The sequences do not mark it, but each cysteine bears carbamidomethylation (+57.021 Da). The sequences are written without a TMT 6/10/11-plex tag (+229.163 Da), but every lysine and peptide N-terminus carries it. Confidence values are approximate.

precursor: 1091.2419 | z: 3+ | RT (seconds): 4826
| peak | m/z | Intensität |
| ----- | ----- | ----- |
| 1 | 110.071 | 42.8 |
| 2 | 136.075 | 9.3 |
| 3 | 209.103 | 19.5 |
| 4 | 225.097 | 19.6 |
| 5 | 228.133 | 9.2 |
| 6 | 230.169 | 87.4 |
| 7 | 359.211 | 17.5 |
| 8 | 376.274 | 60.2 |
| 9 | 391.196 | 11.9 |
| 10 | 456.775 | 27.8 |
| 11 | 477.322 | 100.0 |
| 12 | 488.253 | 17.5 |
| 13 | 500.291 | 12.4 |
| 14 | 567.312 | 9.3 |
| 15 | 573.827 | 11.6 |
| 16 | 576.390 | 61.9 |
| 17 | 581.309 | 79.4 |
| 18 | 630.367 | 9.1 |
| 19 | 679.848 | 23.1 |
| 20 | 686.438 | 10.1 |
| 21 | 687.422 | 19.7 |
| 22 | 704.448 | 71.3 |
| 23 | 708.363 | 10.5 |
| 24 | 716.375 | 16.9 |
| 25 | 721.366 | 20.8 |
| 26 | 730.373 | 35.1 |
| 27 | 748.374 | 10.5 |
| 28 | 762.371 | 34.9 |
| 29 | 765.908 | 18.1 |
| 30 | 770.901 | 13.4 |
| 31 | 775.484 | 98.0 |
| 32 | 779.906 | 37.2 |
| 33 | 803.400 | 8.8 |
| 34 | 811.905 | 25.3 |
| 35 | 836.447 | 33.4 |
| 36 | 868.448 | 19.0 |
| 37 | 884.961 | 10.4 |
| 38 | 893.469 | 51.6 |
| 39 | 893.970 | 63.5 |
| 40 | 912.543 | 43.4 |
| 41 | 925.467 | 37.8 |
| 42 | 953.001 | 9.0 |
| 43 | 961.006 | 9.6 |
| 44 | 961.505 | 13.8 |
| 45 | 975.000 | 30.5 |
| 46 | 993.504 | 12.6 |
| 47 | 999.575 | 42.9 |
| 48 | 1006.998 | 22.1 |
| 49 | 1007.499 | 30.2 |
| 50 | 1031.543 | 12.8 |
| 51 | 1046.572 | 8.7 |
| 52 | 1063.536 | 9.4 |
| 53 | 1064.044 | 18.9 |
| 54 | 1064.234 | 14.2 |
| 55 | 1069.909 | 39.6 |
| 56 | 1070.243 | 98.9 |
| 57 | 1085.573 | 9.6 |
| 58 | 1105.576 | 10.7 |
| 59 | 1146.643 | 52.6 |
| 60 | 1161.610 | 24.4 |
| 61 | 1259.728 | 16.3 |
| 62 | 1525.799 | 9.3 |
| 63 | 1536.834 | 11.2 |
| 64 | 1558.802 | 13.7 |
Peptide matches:
- EENKSDM(ox)NTVLNYIFSHAQVTK (very strong)
Theoretical neutral mass: 3270.7163 Da | Precursor error: -3.8 ppm | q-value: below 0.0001 | Species: Mus musculus
Ions assigned: 376.27 is y1, 477.32 is y2, 576.39 is y3, 704.45 is y4, 775.48 is y5, 912.54 is y6, 456.78 is y6++, 999.58 is y7, 500.29 is y7++, 1146.64 is y8, 573.83 is y8++, 1259.73 is y9, 630.37 is y9++, 1536.83 is y11, 359.21 is b1, 488.25 is b2, 1161.61 is b6, 581.31 is b6++, 762.37 is b9++, 811.91 is b10++, 868.45 is b11++, 925.47 is b12++, 1007.00 is b13++, 1063.54 is b14++, 686.44 is y4-H2O, 687.42 is y4-NH3, 1558.80 is b10-CH4SO, 1069.91 is p-CH4SO+++, 1085.57 is p-NH3+++, 209.10 is internal HA, 225.10 is internal SH, 228.13 is internal LN, 391.20 is internal LNY, 110.07 is immonium H, 136.08 is immonium Y, 230.17 is intact tag, 1007.50 is b13++ M+1, 1064.04 is b14++ M+1, 1070.24 is p-CH4SO+++ M+1

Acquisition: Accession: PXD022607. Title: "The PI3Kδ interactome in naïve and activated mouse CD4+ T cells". Sample from Mus musculus. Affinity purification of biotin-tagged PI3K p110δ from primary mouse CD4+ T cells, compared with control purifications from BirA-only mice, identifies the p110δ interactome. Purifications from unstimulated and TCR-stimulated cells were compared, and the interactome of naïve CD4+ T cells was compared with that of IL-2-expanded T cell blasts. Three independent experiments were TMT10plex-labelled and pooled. Conditions of this sample: material: CD4+ T cell blasts; extract: streptavidin affinity purification; mixed: p110δ-AviTag vs control pull-down, unstimulated vs TCR-stimulated. Proteins were digested with trypsin. Tandem mass spectra were obtained on Q Exactive Plus by means of HCD fragmentation.